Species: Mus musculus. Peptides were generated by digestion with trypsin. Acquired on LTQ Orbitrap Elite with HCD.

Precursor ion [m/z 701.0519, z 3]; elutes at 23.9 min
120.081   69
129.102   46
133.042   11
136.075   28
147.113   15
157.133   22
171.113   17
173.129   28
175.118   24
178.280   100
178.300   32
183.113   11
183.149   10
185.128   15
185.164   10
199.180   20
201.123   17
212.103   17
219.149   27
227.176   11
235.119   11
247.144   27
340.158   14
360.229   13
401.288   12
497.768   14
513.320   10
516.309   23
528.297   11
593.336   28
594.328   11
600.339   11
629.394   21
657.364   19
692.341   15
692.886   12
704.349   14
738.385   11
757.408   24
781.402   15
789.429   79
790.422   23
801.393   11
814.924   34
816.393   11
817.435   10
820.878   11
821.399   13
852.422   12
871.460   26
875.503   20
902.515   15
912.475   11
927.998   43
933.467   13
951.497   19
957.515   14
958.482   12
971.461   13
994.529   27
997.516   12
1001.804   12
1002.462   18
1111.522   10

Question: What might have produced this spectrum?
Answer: VFLLDEGRTITAGAGSLAPGR
Confidence in the match: almost certain

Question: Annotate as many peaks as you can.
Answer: {"y1": 175.118, "y5": 513.320, "y6": 600.339, "y7": 657.364, "y11": 957.515, "y15^2": 692.886, "y16^2": 757.408, "y17^2": 814.924, "y18^2": 871.460, "y19^2": 927.998, "b2": 247.144, "b3": 360.229, "a2": 219.149, "F immonium": 120.081}

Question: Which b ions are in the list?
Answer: b2 and b3.